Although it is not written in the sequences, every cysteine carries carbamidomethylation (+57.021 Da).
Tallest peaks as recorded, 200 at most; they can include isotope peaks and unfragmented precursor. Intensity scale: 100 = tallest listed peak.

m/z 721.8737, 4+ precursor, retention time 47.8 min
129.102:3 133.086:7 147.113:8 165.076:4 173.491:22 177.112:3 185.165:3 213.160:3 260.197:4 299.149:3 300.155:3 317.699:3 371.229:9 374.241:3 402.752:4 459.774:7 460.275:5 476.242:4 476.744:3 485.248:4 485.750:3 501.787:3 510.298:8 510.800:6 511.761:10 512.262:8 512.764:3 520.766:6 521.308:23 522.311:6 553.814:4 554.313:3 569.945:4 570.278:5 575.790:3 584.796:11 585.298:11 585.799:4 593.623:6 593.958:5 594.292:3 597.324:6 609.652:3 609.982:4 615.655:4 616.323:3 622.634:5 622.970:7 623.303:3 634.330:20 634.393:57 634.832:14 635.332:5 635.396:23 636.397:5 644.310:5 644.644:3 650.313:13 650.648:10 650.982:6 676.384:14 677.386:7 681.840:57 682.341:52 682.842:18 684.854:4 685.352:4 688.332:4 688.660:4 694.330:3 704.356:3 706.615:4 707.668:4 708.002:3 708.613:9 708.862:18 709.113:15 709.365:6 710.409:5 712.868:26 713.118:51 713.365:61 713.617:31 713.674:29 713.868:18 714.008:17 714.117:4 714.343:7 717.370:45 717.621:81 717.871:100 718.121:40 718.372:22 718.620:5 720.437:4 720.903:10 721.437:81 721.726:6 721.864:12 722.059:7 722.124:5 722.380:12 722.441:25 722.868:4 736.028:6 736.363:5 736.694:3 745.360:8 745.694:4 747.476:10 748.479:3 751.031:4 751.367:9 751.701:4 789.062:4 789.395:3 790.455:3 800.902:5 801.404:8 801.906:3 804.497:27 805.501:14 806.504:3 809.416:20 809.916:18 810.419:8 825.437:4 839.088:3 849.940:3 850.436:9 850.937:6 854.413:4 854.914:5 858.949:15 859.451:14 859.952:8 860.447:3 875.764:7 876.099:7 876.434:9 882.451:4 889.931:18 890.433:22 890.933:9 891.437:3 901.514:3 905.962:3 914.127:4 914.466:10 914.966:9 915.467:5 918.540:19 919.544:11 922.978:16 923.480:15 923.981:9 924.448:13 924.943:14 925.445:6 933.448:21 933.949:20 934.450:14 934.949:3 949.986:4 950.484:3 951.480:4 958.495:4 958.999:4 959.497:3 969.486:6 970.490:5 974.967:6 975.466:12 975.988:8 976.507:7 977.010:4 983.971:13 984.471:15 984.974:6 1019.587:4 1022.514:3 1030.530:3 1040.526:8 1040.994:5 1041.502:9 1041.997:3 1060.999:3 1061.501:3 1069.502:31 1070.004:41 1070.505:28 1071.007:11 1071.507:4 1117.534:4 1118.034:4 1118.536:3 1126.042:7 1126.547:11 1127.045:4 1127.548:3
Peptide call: KIEPELDGSAQVTSHDASTNGLINFIK
Probability: 99%
Competing matches: none close
PTMs: none | Precursor error: +1.5 ppm | Organism: Homo sapiens | Measured neutral mass: 2883.466 Da | Order not shown by the fragments: K1-E3, P4-E5, S14-D16, N24-F25
Marked peaks: 717.871 p-NH3⁴⁺ M+1, 717.621 p-NH3⁴⁺, 634.393 y5, 717.370 p-H2O⁴⁺, 1070.004 b21²⁺ M+1, 718.121 p-NH3⁴⁺ M+2, 1069.502 b21²⁺, 1070.505 b21²⁺ M+2, 804.497 y7, 635.396 y5 M+1, 521.308 y4, 890.433 b17²⁺ M+1, 718.372 p-NH3⁴⁺ M+3, 933.448 b18²⁺, 933.949 b18²⁺ M+1, 634.330 b12²⁺, 809.416 y15²⁺, 918.540 y8, 889.931 b17²⁺, 809.916 y15²⁺ M+1, 922.978 y17²⁺, 923.480 y17²⁺ M+1, 858.949 y16²⁺, 984.471 b19²⁺ M+1, 805.501 y7 M+1, 859.451 y16²⁺ M+1, 934.450 b18²⁺ M+2, 634.832 b12²⁺ M+1, 924.943 b18-H2O²⁺ M+1, 924.448 b18-H2O²⁺, 983.971 b19²⁺, 975.466 b19-NH3²⁺, 919.544 y8 M+1, 1126.547 b22²⁺ M+1, 584.796 b11²⁺, 585.298 b11²⁺ M+1, 1071.007 b21²⁺ M+3, 914.466 y17-NH3²⁺, 511.761 b10-H2O²⁺, 747.476 y6, 1041.502 b20²⁺ M+1, 371.229 b3, 751.367 b22³⁺ M+1, 914.966 y17-NH3²⁺ M+1, 850.436 y16-NH3²⁺, 890.933 b17²⁺ M+2, 876.434 b25³⁺ M+2, 923.981 y17²⁺ M+2, 859.952 y16²⁺ M+2, 801.404 y15-NH3²⁺ M+1, 810.419 y15²⁺ M+2, 510.298 y9²⁺, 512.262 b10-H2O²⁺ M+1, 147.113 y1, 1040.526 b10, 876.099 b25³⁺ M+1, 459.774 y8²⁺, 875.764 b25³⁺, 1126.042 b22²⁺, 622.970 b18³⁺ M+1, 510.800 y9²⁺ M+1, 520.766 b10²⁺, 974.967 b19-H2O²⁺, 984.974 b19²⁺ M+2, 522.311 y4 M+1, 969.486 b9, 850.937 y16-NH3²⁺ M+1, 925.445 b18-H2O²⁺ M+2, 593.623 b17³⁺, 597.324 b5, 635.332 b12²⁺ M+2, 636.397 y5 M+2, 854.914 b16²⁺ M+1, 915.467 y17-NH3²⁺ M+2, 800.902 y15-NH3²⁺, 593.958 b17³⁺ M+1, 460.275 y8²⁺ M+1, 970.490 b9 M+1, 570.278 b16³⁺ M+1, 1040.994 b20²⁺, 622.634 b18³⁺, 710.409 b6, 882.451 b8, 485.248 b9²⁺, 402.752 y7²⁺, 1127.045 b22²⁺ M+2, 1118.034 b22-NH3²⁺ M+1, 854.413 b16²⁺, 476.242 b9-H2O²⁺, 751.031 b22³⁺, 951.480 b9-H2O, 958.999 y18²⁺ M+1, 751.701 b22³⁺ M+2, 569.945 b16³⁺, 685.352 b13²⁺ M+1, 958.495 y18²⁺, 615.655 y17³⁺, 825.437 b7, 1117.534 b22-NH3²⁺, 949.986 y18-NH3²⁺, 1019.587 y9, 260.197 y2, 585.799 b11²⁺ M+2, 553.814 y10²⁺, 684.854 b13²⁺, 374.241 y6²⁺, 129.102 y1-H2O, 623.303 b18³⁺ M+2, 1041.997 b20²⁺ M+2, 575.790 b11-H2O²⁺, 1127.548 b22²⁺ M+3, 694.330 b20³⁺, 485.750 b9²⁺ M+1, 748.479 y6 M+1, 1061.501 b21-NH3²⁺ M+1, 801.906 y15-NH3²⁺ M+2, 901.514 y8-NH3, 177.112 b3-H2O²⁺, 806.504 y7 M+2, 950.484 y18-NH3²⁺ M+1, 1030.530 y20²⁺, 1118.536 b22-NH3²⁺ M+2, 594.292 b17³⁺ M+2, 1022.514 b10-H2O, 959.497 y18²⁺ M+2, 1060.999 b21-NH3²⁺, 934.949 b18²⁺ M+3, 501.787 y9-NH3²⁺, 512.764 b10-H2O²⁺ M+2, 860.447 y16²⁺ M+3, 476.744 b9-H2O²⁺ M+1, 849.940 y16-H2O²⁺, 891.437 b17²⁺ M+3, 554.313 y10²⁺ M+1, 317.699 y5²⁺

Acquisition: The analysed material came from Homo sapiens. Sample conditions: strain: SH-SY5Y; material: conditioned culture medium (secretome); genotype: wild type; medium: serum-free RPMI. The enzyme used for digestion was trypsin. Acquisition details: instrument Orbitrap Fusion, fragmentation HCD.